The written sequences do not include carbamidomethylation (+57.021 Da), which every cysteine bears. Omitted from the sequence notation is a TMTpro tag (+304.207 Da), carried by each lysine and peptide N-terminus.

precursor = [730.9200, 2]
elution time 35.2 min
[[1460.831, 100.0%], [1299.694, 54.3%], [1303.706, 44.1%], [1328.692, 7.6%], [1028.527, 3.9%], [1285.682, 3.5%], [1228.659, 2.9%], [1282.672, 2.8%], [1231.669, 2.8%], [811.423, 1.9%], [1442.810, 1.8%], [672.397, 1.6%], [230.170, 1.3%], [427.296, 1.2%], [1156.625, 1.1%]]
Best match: QGVAEAAGK and a sodium ion in place of a proton (+21.982 Da), position not fixed by the fragments [40%]
Neutral mass: 1459.825 Da
Assigned peaks: 811.423 b5 | 1460.831 prec

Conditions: The sample comes from Rattus norvegicus. Sample conditions: material: hippocampus; time: aged (70 weeks old at start); tmt mix: ethanol gavage and water gavage rats; fraction: 24. The peptides result from digestion with trypsin. For these measurements the instrument was Q Exactive HF.